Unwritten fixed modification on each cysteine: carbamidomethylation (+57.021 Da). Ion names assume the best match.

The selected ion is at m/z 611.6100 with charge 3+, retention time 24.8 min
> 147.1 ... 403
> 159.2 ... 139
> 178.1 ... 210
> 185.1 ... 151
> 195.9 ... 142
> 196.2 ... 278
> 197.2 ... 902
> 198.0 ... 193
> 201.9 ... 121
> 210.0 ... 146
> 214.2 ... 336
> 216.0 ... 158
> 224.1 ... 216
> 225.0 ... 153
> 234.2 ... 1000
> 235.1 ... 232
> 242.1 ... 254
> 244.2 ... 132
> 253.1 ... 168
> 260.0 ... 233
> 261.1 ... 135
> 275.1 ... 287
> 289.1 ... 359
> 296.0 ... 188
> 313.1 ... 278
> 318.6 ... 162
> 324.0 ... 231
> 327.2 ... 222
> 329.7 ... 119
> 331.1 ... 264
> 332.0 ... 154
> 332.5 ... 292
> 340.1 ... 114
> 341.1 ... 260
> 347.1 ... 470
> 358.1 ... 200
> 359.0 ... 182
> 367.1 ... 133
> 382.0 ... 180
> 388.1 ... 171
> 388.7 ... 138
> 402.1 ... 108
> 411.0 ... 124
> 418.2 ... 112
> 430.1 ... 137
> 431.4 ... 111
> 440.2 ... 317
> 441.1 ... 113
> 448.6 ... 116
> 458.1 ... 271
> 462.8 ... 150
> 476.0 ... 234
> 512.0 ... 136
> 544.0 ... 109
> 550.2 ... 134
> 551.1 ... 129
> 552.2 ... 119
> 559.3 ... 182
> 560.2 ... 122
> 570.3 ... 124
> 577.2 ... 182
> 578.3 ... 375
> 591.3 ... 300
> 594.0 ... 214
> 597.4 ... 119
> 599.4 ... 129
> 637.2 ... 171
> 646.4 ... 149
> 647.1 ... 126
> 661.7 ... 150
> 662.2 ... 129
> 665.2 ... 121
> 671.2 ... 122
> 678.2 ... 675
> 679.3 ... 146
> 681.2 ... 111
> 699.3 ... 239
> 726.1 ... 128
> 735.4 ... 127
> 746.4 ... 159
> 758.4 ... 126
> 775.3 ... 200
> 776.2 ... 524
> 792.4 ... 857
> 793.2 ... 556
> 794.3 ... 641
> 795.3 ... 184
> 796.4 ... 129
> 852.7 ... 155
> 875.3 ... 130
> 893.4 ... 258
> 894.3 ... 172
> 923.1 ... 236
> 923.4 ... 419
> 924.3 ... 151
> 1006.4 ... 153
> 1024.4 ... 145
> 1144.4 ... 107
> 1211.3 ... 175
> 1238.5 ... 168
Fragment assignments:
* 147.1 = y1 +K
* 234.2 = y2 +S
* 347.1 = y3 +L
* 591.3 = y5 +DE
* 678.2 = y6 +S
* 792.4 = y7 +N
* 893.4 = y8 +T
* 1238.5 = y11 +SEE
* 852.7 = y15++
* 242.1 = b2 +QL
* 458.1 = b4 +TD
* 578.3 = b10++
* 775.3 = y7-NH3
* 224.1 = b2-H2O
* 440.2 = b4-H2O
* 577.2 = b5-H2O
* 794.3 = b7-NH3
* 214.2 = a2
* 793.2 = y7 M+1
* 795.3 = b7-NH3 M+1
* 894.3 = y8 M+1
Possible peptides: {"QLTDHSEETNSDELSK": "confident, 99%"}
Monoisotopic mass: 1831.8072 Da
Observed mass: 1831.808 Da
Cleavage: one end was not made by the enzyme

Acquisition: Proteolysis was carried out with trypsin. Fragmentation = HCD. Fragment tolerance: 0.5 m/z.